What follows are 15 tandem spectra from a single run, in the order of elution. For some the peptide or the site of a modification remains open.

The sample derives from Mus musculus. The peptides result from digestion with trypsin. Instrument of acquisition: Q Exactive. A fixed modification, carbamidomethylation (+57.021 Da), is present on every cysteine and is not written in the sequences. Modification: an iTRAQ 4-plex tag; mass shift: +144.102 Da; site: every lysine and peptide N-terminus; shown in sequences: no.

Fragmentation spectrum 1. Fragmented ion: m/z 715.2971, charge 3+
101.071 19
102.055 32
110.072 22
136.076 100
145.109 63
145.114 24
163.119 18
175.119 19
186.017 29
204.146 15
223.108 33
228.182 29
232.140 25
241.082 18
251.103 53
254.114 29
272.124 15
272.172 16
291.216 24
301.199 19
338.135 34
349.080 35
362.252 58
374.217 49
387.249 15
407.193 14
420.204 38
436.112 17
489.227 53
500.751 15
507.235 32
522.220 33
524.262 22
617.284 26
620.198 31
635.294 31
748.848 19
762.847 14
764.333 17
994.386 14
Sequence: SMGSQEDDSGNKPSSYS(ph)
Confidence: 90%
Alternatives: SMGSQEDDSGNKPSS(ph)YS (5%)
The peaks do not settle the modification site.
Monoisotopic mass: 2142.8656 Da
Matched intensity: 66%
Protein's organism: Mus musculus
Peaks accounted for, taking the likeliest candidate: immonium Y (136.076) | cleaved tag (145.109) | y2-H3PO4 (251.103) | b4-H2O (489.227) | b3 (420.204) | y2 (349.080) | y3-H3PO4 (338.135) | y5-H3PO4 (522.220) | b4 (507.235) | immonium E (102.055) | b5 (635.294) | y5 (620.198) | y1 (186.017) | internal PSS-H2O (254.114) | b5-H2O (617.284) | b1 (232.140) | immonium Q (101.071) | b6 (764.333) | y3 (436.112) | a1 (204.146) | internal PSS (272.124) | internal NK (387.249) | b12²⁺ (762.847) | b8 (994.386)

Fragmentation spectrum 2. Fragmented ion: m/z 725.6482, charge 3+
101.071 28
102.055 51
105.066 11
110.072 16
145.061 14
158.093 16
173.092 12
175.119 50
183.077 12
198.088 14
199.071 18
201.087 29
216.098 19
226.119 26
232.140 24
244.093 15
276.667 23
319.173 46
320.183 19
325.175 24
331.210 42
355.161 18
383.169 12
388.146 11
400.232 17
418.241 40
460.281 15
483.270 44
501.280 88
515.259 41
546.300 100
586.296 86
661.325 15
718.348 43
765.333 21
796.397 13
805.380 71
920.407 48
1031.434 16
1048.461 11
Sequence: SVS(ph)TPSEAGSQDSGDGAVGSR
Confidence: 85%
Alternatives: SVST(ph)PSEAGSQDSGDGAVGSR (10%)
The peaks do not settle the modification site.
Monoisotopic mass: 2173.9246 Da
Matched intensity: 70%
Protein's organism: Mus musculus
Peaks accounted for, taking the likeliest candidate: y6 (546.300) | b4-H3PO4 (501.280) | y9 (805.380) | immonium E (102.055) | y1 (175.119) | y10 (920.407) | y3 (319.173) | y8 (718.348) | b2 (331.210) | y4 (418.241) | internal EA (201.087) | immonium Q (101.071) | b1 (232.140) | b6-H2O (765.333) | internal SQ (216.098) | b3-H3PO4 (400.232) | y1-NH3 (158.093) | y11-NH3 (1031.434) | internal QD (244.093) | y7 (661.325) | internal SQ-H2O (198.088) | internal GS (145.061) | internal EA-CO (173.092) | internal EA-H2O (183.077) | y11 (1048.461) | internal GSQD (388.146)

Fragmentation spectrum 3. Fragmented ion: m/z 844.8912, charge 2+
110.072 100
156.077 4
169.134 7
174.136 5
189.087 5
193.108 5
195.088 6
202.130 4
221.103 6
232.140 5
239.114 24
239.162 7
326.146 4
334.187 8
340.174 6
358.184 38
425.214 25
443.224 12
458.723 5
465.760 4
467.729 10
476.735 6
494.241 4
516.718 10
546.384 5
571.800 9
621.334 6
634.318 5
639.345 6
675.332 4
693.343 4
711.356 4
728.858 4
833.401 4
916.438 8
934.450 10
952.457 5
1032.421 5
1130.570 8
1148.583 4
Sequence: GSS(ph)PTHSATPVHTSV
Confidence: 35%
Alternatives: GSSPTHSAT(ph)PVHTSV (25%); GSSPTHS(ph)ATPVHTSV (20%)
The peaks do not settle the modification site.
Protein's organism: Mus musculus
Peaks accounted for, taking the likeliest candidate: immonium H (110.072) | b3-H3PO4 (358.184) | y4-H2O (425.214) | internal TH (239.114) | y4 (443.224) | b9-H2O²⁺ (516.718) | internal PVH (334.187) | internal TH-H2O (221.103) | b9-H3PO4²⁺ (476.735) | y6 (639.345) | y6-H2O (621.334) | b9-H3PO4 (952.457) | a1 (174.136) | b9-H2O (1032.421) | internal TS (189.087) | internal THS (326.146) | b6-H3PO4 (693.343) | b1 (202.130) | b11-H3PO4 (1148.583)

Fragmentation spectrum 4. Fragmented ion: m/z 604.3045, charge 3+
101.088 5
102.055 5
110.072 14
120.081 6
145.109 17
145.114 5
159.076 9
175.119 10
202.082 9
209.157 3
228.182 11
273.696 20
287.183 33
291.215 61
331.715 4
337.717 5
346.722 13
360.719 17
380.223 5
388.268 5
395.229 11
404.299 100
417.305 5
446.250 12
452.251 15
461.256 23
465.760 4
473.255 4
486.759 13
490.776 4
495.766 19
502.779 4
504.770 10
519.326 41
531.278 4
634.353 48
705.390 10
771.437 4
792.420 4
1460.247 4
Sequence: KSS(ph)FSNSADDIK
Confidence: 75%
Alternatives: KS(ph)SFSNSADDIK (25%)
The peaks do not settle the modification site.
Protein's organism: Mus musculus
Peaks accounted for, taking the likeliest candidate: y2 (404.299) | y1 (291.215) | y4 (634.353) | y3 (519.326) | b3-H3PO4²⁺ (287.183) | b6-H3PO4²⁺ (461.256) | b4-H3PO4²⁺ (360.719) | cleaved tag (145.109) | y5 (705.390) | b7-H3PO4²⁺ (504.770) | internal SN (202.082) | internal SA (159.076) | immonium F (120.081) | b1 (417.305) | y6 (792.420) | b1²⁺ (209.157)

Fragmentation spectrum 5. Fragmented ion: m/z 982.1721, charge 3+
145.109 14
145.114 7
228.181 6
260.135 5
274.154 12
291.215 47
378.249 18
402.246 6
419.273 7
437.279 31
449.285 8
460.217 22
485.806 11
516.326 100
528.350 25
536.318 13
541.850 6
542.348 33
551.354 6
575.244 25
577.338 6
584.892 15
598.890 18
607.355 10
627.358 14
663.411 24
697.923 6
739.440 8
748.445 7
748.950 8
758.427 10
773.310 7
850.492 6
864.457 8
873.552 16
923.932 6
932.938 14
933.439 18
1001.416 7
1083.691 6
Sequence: DKKS(ph)PLIESTANM(ox)ENNQPQK
Confidence: 99%
Alternatives: none
Monoisotopic mass: 2943.4860 Da
Matched intensity: 56%
Protein's organism: Mus musculus
Peaks accounted for: y3 (516.326) | y1 (291.215) | b6-H3PO4²⁺ (542.348) | b4-H3PO4²⁺ (437.279) | b8-H3PO4²⁺ (663.411) | b7-H3PO4²⁺ (598.890) | b4-H3PO4 (873.552) | cleaved tag (145.109) | y4-NH3 (627.358) | b5-H3PO4²⁺ (485.806) | y5 (758.427) | y2 (419.273) | y2-NH3 (402.246) | b6-H3PO4 (1083.691) | b1 (260.135)

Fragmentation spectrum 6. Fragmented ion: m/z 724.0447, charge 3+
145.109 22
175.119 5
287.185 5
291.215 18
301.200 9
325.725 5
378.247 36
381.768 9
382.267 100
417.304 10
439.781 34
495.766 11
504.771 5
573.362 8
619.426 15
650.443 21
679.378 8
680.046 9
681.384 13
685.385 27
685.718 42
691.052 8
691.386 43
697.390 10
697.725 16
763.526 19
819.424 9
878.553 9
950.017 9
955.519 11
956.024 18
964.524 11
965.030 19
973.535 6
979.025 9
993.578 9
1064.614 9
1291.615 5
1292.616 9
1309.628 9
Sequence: KSS(ph)FSNSADDIKSK
Confidence: 55%
Alternatives: KS(ph)SFSNSADDIKSK (35%)
The peaks do not settle the modification site.
Protein's organism: Mus musculus
Peaks accounted for, taking the likeliest candidate: y4²⁺ (382.267) | p-H3PO4³⁺ (691.386) | y2 (378.247) | y5²⁺ (439.781) | cleaved tag (145.109) | y3 (650.443) | y4 (763.526) | y1 (291.215) | b1 (417.304) | y6 (993.578) | y5 (878.553) | b10-H3PO4 (1309.628) | y7 (1064.614) | b3-H3PO4 (573.362) | b7-H3PO4²⁺ (504.771) | b3-H3PO4²⁺ (287.185) | y3²⁺ (325.725)

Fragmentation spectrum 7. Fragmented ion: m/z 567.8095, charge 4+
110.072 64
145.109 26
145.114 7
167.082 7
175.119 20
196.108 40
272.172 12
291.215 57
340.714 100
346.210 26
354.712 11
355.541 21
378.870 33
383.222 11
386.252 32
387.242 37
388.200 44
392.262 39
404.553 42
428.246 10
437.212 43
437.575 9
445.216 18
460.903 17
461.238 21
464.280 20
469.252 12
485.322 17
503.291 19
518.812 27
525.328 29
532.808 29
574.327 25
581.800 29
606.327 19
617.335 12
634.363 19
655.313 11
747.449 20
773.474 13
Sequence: ISSKS(ph)PGHM(ox)VILNQTK
Confidence: 75%
Alternatives: IS(ph)SKSPGHM(ox)VILNQTK (10%); ISS(ph)KSPGHM(ox)VILNQTK (10%)
The peaks do not settle the modification site.
Protein's organism: Mus musculus
Peaks accounted for, taking the likeliest candidate: immonium H (110.072) | y1 (291.215) | b8³⁺ (388.200) | b9³⁺ (437.212) | y2 (392.262) | b5-H3PO4²⁺ (387.242) | b8-H3PO4²⁺ (532.808) | b8²⁺ (581.800) | cleaved tag (145.109) | b7-H3PO4²⁺ (464.280) | y5 (747.449) | b9-H3PO4²⁺ (606.327) | y3-NH3 (503.291) | y4 (634.363) | b5-H3PO4 (773.474) | y4-NH3 (617.335) | b9²⁺ (655.313)

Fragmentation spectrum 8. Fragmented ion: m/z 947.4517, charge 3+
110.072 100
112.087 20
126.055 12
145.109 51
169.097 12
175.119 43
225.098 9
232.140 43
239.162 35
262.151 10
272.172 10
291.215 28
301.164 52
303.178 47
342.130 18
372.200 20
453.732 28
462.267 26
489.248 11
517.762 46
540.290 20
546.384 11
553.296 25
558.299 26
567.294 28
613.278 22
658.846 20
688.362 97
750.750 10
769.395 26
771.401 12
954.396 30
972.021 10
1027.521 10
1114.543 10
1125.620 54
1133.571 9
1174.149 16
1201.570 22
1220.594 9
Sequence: SAPASPNHAGVLSAHSSGAQT(ph)PESLSR
Confidence: 95%
Alternatives: none
Monoisotopic mass: 2839.3372 Da
Matched intensity: 66%
Protein's organism: Mus musculus
Peaks accounted for: immonium H (110.072) | y6 (688.362) | cleaved tag (145.109) | b2 (303.178) | b10²⁺ (517.762) | y1 (175.119) | b1 (232.140) | b11²⁺ (567.294) | b8²⁺ (453.732) | y4 (462.267) | b5 (558.299) | b7 (769.395) | y12-H3PO4 (1201.570) | b5-H2O (540.290) | immonium R-NH3 (112.087) | internal AP (169.097) | b15²⁺ (771.401) | b9²⁺ (489.248) | y11-H3PO4 (1114.543) | y10-H3PO4 (1027.521) | y2 (262.151) | b11 (1133.571) | y25-H3PO4²⁺ (1220.594) | internal HS (225.098)

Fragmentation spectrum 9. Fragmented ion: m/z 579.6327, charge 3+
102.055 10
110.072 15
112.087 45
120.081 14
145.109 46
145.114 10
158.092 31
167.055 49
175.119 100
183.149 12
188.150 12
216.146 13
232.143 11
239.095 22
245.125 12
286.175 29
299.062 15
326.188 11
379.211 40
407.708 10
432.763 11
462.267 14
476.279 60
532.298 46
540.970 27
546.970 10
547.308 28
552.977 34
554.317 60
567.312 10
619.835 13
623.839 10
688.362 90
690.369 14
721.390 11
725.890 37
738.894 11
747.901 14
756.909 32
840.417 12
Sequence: AAGARPLTS(ph)PESLSR
Confidence: 70%
Alternatives: AAGARPLT(ph)SPESLSR (20%)
The peaks do not settle the modification site.
Protein's organism: Mus musculus
Peaks accounted for, taking the likeliest candidate: y1 (175.119) | y6 (688.362) | b9-H3PO4²⁺ (476.279) | b5-NH3 (554.317) | cleaved tag (145.109) | immonium R-NH3 (112.087) | y1-NH3 (158.092) | b5²⁺ (286.175) | y4 (462.267) | b1 (216.146) | y2-NH3 (245.125) | a1 (188.150) | b6-NH3²⁺ (326.188) | b8-H2O²⁺ (432.763) | immonium E (102.055) | p-H3PO4³⁺ (546.970)

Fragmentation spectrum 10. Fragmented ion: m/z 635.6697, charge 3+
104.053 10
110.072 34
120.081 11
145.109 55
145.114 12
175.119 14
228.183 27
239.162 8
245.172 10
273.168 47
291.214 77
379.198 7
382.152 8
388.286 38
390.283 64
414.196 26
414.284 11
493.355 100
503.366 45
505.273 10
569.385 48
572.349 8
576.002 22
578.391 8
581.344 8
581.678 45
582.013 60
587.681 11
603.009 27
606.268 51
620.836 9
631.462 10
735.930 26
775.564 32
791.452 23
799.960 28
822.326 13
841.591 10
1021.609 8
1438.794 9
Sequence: QSMDM(ox)S(ph)PIKIVK
Confidence: 98%
Alternatives: none
Monoisotopic mass: 1903.9878 Da
Matched intensity: 53%
Protein's organism: Mus musculus
Peaks accounted for: y6²⁺ (493.355) | y1 (291.214) | y2 (390.283) | cleaved tag (145.109) | b4 (606.268) | b1 (273.168) | y3 (503.366) | y4²⁺ (388.286) | y4 (775.564) | p-H3PO4³⁺ (603.009) | b6-H3PO4 (822.326) | immonium M (104.053) | a1 (245.172)

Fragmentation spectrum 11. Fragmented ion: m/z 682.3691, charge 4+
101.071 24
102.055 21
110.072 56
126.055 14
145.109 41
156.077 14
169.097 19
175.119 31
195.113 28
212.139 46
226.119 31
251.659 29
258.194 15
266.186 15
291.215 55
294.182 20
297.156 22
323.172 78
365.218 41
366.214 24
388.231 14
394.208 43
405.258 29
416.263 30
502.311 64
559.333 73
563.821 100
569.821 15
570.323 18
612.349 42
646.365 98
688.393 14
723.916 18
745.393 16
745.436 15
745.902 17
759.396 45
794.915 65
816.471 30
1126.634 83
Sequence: LSAVS(ph)SRPTTPPVAPPQAVSGPNK
Confidence: 40%
Alternatives: LSAVSSRPTT(ph)PPVAPPQAVSGPNK (25%); LSAVSS(ph)RPTTPPVAPPQAVSGPNK (20%); LSAVSSRPT(ph)TPPVAPPQAVSGPNK (5%)
The peaks do not settle the modification site.
Protein's organism: Mus musculus
Peaks accounted for, taking the likeliest candidate: b10-H3PO4²⁺ (563.821) | y5 (646.365) | b10-H3PO4 (1126.634) | internal PPQ (323.172) | y4 (559.333) | b14²⁺ (794.915) | y3 (502.311) | y1 (291.215) | b13²⁺ (759.396) | internal APPQ (394.208) | b11-H3PO4²⁺ (612.349) | internal PPVA (365.218) | cleaved tag (145.109) | internal PQ (226.119) | b3 (416.263) | y7 (816.471) | y2 (405.258) | y3²⁺ (251.659) | internal PP (195.113) | immonium Q (101.071) | internal PQA (297.156) | internal PPV (294.182) | internal AP (169.097) | y10²⁺ isotope (570.323) | y6 (745.436) | b1 (258.194) | y10²⁺ (569.821) | y2-NH3 (388.231)

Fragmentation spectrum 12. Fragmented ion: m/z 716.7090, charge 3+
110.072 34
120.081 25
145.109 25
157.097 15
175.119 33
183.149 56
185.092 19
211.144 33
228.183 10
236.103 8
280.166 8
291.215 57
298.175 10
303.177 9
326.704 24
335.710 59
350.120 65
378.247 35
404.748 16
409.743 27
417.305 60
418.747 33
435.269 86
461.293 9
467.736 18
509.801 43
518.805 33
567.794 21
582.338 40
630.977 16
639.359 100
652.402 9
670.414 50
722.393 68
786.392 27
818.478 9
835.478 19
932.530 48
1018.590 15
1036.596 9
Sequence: KPSS(ph)PSLSPLM(ox)GFGSK
Confidence: 85%
Alternatives: KPS(ph)SPSLSPLM(ox)GFGSK (10%)
The peaks do not settle the modification site.
Monoisotopic mass: 2147.1063 Da
Matched intensity: 69%
Protein's organism: Mus musculus
Peaks accounted for, taking the likeliest candidate: y5 (639.359) | y3 (435.269) | y6-CH4SO (722.393) | b1 (417.305) | b4-H3PO4²⁺ (335.710) | y1 (291.215) | internal PL-CO (183.149) | b4-H3PO4 (670.414) | y8-CH4SO (932.530) | y4 (582.338) | y2 (378.247) | internal PL (211.144) | y6 (786.392) | cleaved tag (145.109) | immonium F (120.081) | b8-H2O²⁺ (567.794) | internal PS (185.092) | y7-CH4SO (835.478) | b6-H2O²⁺ (467.736) | internal PS-CO (157.097) | internal PSL (298.175) | internal PSL-H2O (280.166)

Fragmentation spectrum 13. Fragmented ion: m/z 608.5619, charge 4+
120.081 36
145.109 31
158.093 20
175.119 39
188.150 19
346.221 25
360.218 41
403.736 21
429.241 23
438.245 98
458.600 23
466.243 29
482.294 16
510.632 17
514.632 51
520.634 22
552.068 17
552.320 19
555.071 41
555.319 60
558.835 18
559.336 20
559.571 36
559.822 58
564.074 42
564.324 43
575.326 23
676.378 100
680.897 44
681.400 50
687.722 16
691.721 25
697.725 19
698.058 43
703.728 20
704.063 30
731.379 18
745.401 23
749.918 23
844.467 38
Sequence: ASSGKSS(ph)PFKVS(ph)PLSFGR
Confidence: 85%
Alternatives: none
Monoisotopic mass: 2430.2075 Da
Matched intensity: 47%
Protein's organism: Mus musculus
Peaks accounted for: y6 (676.378) | b7-H3PO4²⁺ (438.245) | y11-H3PO4²⁺ isotope (681.400) | y11-H3PO4²⁺ (680.897) | b5²⁺ (360.218) | y1 (175.119) | y8-H3PO4 (844.467) | immonium F (120.081) | cleaved tag (145.109) | y4 (466.243) | b10²⁺ (745.401) | b6²⁺ (403.736) | y1-NH3 (158.093) | y9-H3PO4²⁺ isotope (559.336) | a1 (188.150) | y9-H3PO4²⁺ (558.835)

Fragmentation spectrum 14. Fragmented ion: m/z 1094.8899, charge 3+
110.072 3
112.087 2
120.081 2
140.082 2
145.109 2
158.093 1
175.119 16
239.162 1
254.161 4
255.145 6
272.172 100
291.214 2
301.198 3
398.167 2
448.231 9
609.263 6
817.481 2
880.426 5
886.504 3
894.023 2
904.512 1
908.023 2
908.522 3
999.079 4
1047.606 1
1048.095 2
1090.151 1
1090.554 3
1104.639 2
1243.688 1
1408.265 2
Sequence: SFS(ph)PKSPLELGEKLS(ph)PLPGGPGAGDPR
Confidence: 75%
Alternatives: S(ph)FSPKSPLELGEKLS(ph)PLPGGPGAGDPR (10%)
The peaks do not settle the modification site.
Protein's organism: Mus musculus
Peaks accounted for, taking the likeliest candidate: y2 (272.172) | y1 (175.119) | b3-H3PO4 (448.231) | y2-NH3 (255.145) | y10 (880.426) | y2-H2O (254.161) | y12 (1090.554) | b13-H3PO4²⁺ isotope (908.522) | cleaved tag (145.109) | b13-H3PO4²⁺ (908.023) | internal PGAGD (398.167) | immonium R-NH3 (112.087) | b5-H3PO4 (817.481) | immonium F (120.081) | b9-H3PO4 (1243.688) | b6-H3PO4 (904.512) | y1-NH3 (158.093)

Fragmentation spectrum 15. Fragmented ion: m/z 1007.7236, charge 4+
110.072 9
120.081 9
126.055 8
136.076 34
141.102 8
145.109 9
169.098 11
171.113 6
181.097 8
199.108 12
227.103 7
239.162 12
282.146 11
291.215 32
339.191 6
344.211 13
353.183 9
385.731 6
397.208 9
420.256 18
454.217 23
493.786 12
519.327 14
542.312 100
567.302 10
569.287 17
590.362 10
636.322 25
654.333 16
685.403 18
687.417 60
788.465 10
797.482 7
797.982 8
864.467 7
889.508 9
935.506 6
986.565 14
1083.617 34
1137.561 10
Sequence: GHDLSPLASDILTNTS(ph)GSM(ox)DEGDDYLPPTTPAVEK
Confidence: 30%
Alternatives: GHDLSPLASDILTNTSGS(ph)M(ox)DEGDDYLPPTTPAVEK (25%); GHDLSPLASDILT(ph)NTSGSM(ox)DEGDDYLPPTTPAVEK (15%); GHDLSPLASDILTNT(ph)SGSM(ox)DEGDDYLPPTTPAVEK (15%)
The peaks do not settle the modification site.
Protein's organism: Mus musculus
Peaks accounted for, taking the likeliest candidate: y9²⁺ (542.312) | y5 (687.417) | immonium Y (136.076) | y9 (1083.617) | y1 (291.215) | b5-H2O (636.322) | b3 (454.217) | y2 (420.256) | b10²⁺ (569.287) | b5 (654.333) | y3 (519.327) | y8 (986.565) | y5²⁺ (344.211) | y8²⁺ (493.786) | internal PT (199.108) | internal PA (169.098) | b4 (567.302) | y6 (788.465) | y4 (590.362) | b10 (1137.561) | internal PPTT (397.208) | immonium H (110.072) | y7 (889.508) | cleaved tag (145.109) | internal PT-H2O (181.097) | internal PA-CO (141.102) | b7 (864.467) | internal AV (171.113) | b2 (339.191) | b8 (935.506) | y6-H2O²⁺ (385.731)